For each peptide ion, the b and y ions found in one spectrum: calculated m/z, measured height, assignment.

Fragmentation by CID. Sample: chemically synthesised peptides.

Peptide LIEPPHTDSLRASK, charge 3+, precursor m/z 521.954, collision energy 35
153.095	1	y(3)++
227.175	13	b(2)
231.145	1	y(4)++
234.145	1	y(2)
305.182	1	y(3)
331.203	1	y(6)++
344.195	1	b(6)++
356.218	5	b(3)
388.717	1	y(7)++
394.719	1	b(7)++
439.241	1	y(8)++
452.232	1	b(8)++
453.271	1	b(4)
461.283	1	y(4)
507.770	1	y(9)++
550.324	1	b(5)
552.290	1	b(10)++
556.296	3	y(10)++
574.367	1	y(5)
604.823	55	y(11)++
630.341	1	b(11)++
661.399	8	y(6)
669.344	100	y(12)++
687.382	1	b(6)
709.375	1	b(13)++
725.886	5	y(13)++
788.430	1	b(7)
877.474	1	y(8)
903.457	1	b(8)
1014.533	1	y(9)
1111.585	1	y(10)
1259.674	1	b(11)

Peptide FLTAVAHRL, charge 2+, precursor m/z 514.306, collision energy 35
248.653	1	y(4)++
261.160	21	b(2)
288.203	12	y(2)
298.187	11	y(5)++
333.706	4	y(6)++
362.207	16	b(3)
384.230	84	y(7)++
425.262	37	y(3)
433.245	9	b(4)
440.772	16	y(8)++
448.759	30	b(8)++
496.299	100	y(4)
532.313	7	b(5)
595.367	53	y(5)
603.350	5	b(6)
666.405	35	y(6)
740.409	6	b(7)
767.452	74	y(7)
880.536	1	y(8)
896.510	1	b(8)

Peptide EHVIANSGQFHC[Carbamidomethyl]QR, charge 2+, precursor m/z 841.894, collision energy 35
267.109	18	b(2)
303.178	6	y(2)
366.177	57	b(3)
463.208	38	y(3)
466.711	1	y(7)++
479.261	15	b(4)
510.227	1	y(8)++
542.265	1	b(10)++
550.298	23	b(5)
567.249	4	y(9)++
600.267	48	y(4)
602.767	7	y(10)++
659.309	23	y(11)++
664.341	14	b(6)
708.844	57	y(12)++
747.336	39	y(5)
751.373	10	b(7)
754.839	1	b(13)++
777.373	42	y(13)++
808.395	4	b(8)
875.394	10	y(6)
932.416	38	y(7)
936.453	16	b(9)
1019.448	48	y(8)
1083.522	20	b(10)
1133.490	78	y(9)
1204.528	100	y(10)
1220.581	21	b(11)
1317.612	64	y(11)
1380.611	7	b(12)
1416.680	16	y(12)
1508.670	6	b(13)

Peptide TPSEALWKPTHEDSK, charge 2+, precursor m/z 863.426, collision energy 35
286.140	1	b(3)
349.172	4	y(3)
407.190	1	y(7)++
415.182	4	b(4)
457.243	1	b(8)++
471.238	1	y(8)++
478.214	4	y(4)
486.219	7	b(5)
556.293	1	b(10)++
564.278	2	y(9)++
599.304	14	b(6)
615.273	8	y(5)
620.820	2	y(10)++
624.822	1	b(11)++
656.338	8	y(11)++
689.344	3	b(12)++
716.321	6	y(6)
720.859	7	y(12)++
746.857	45	b(13)++
764.376	26	y(13)++
785.383	20	b(7)
790.373	17	b(14)++
812.902	9	y(14)++
813.374	100	y(7)
913.478	14	b(8)
941.469	54	y(8)
1010.531	2	b(9)
1111.578	4	b(10)
1127.548	55	y(9)
1240.632	21	y(10)
1248.637	9	b(11)
1311.669	15	y(11)
1377.680	11	b(12)
1440.712	3	y(12)
1492.707	26	b(13)
1527.744	4	y(13)
1579.739	2	b(14)

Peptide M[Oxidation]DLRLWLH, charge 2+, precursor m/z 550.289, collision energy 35
156.077	8	y(1)
263.070	4	b(2)
269.161	12	y(2)
323.173	1	b(5)++
376.154	3	b(3)
416.213	5	b(6)++
419.258	90	y(6)++
455.240	6	y(3)
472.755	3	b(7)++
532.255	39	b(4)
568.324	6	y(4)
645.339	9	b(5)
724.425	5	y(5)
831.418	24	b(6)
837.509	8	y(6)
944.502	100	b(7)
952.536	1	y(7)

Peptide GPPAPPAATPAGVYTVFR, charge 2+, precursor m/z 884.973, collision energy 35
252.134	1	b(3)
322.187	2	y(2)
323.171	18	b(4)
420.224	10	b(5)
421.256	3	y(3)
517.277	1	b(6)
522.303	3	y(4)
555.801	1	y(10)++
588.314	12	b(7)
591.319	1	y(11)++
659.351	25	b(8)
675.364	6	y(13)++
685.367	10	y(5)
759.409	3	y(15)++
760.399	27	b(9)
784.435	1	y(6)
807.936	10	y(16)++
841.457	6	y(7)
928.489	2	b(11)
985.510	1	b(12)
1009.547	47	y(9)
1084.579	8	b(13)
1110.594	34	y(10)
1181.631	21	y(11)
1247.642	4	b(14)
1252.668	4	y(12)
1348.690	1	b(15)
1349.721	27	y(13)
1446.774	100	y(14)
1447.758	82	b(16)
1517.811	8	y(15)
1594.826	2	b(17)
1614.864	11	y(16)

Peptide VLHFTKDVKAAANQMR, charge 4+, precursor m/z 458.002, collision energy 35
153.583	1	y(2)++
175.119	4	y(1)
213.160	9	b(2)
217.613	2	y(3)++
242.815	1	b(6)+++
249.147	1	b(4)++
274.634	2	y(4)++
281.157	1	b(7)+++
299.671	1	b(5)++
306.159	20	y(2)
310.153	1	y(5)++
314.180	1	b(8)+++
330.183	1	y(9)+++
345.671	1	y(6)++
350.219	9	b(3)
363.719	8	b(6)++
368.526	1	y(10)+++
380.557	2	b(10)+++
381.190	3	y(7)++
404.236	4	b(11)+++
411.224	3	y(11)+++
421.232	8	b(7)++
427.915	11	b(12)+++
434.218	24	y(3)
444.907	20	y(12)+++
445.237	20	y(8)++
465.930	2	b(13)+++
470.766	2	b(8)++
493.929	15	y(13)+++
494.771	43	y(9)++
497.287	6	b(4)
508.616	6	b(14)+++
539.616	100	y(14)+++
548.261	10	y(4)
552.285	24	y(10)++
552.296	24	b(15)+++
570.332	9	b(10)++
577.310	67	y(15)+++
598.335	5	b(5)
605.851	3	b(11)++
616.332	3	y(11)++
619.298	7	y(5)
641.369	23	b(12)++
666.856	4	y(12)++
690.335	9	y(6)
698.391	7	b(13)++
726.430	2	b(6)
740.390	9	y(13)++
761.372	8	y(7)
762.420	6	b(14)++
808.920	1	y(14)++
841.457	1	b(7)
940.525	1	b(8)
1103.563	1	y(10)

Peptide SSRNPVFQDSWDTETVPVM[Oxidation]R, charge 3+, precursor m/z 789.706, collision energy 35
309.176	1	y(5)++
321.172	1	b(6)++
322.154	5	y(2)
331.172	3	b(3)
421.223	3	y(3)
424.221	1	y(7)++
445.215	4	b(4)
516.249	4	b(9)++
518.276	100	y(4)
532.258	4	y(9)++
542.268	3	b(5)
617.344	17	y(5)
625.298	6	y(10)++
641.337	14	b(6)
652.805	27	b(11)++
668.814	9	y(11)++
710.318	18	b(12)++
718.392	29	y(6)
726.327	18	y(12)++
760.842	20	b(13)++
788.405	1	b(7)
825.363	29	b(14)++
847.434	10	y(7)
863.891	4	y(14)++
875.887	25	b(15)++
913.425	18	y(15)++
916.464	66	b(8)
925.421	66	b(16)++
948.482	11	y(8)
973.948	4	b(17)++
1018.973	5	y(17)++
1023.482	4	b(18)++
1031.490	7	b(9)
1063.509	15	y(9)
1097.000	9	b(19)++
1118.522	6	b(10)
1140.539	4	y(19)++
1249.588	1	y(10)
1304.602	5	b(11)
1336.620	2	y(11)
1419.629	1	b(12)
1451.647	3	y(12)
1579.706	1	y(13)

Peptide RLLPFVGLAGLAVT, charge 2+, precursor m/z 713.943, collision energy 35
219.134	1	y(2)
270.192	1	b(2)
290.171	1	y(3)
383.277	7	b(3)
403.255	1	y(4)
448.789	1	b(8)++
460.277	1	y(5)
484.308	1	b(9)++
512.819	7	b(10)++
531.314	2	y(6)
569.361	23	b(11)++
604.879	100	b(12)++
627.398	2	b(5)
644.398	1	y(7)
654.414	96	b(13)++
701.419	3	y(8)
726.466	5	b(6)
783.488	1	b(7)
800.488	1	y(9)
896.572	5	b(8)
947.556	1	y(10)
967.609	7	b(9)
1024.630	4	b(10)
1044.609	8	y(11)
1137.714	7	b(11)
1157.693	1	y(12)
1208.751	8	b(12)
1307.820	1	b(13)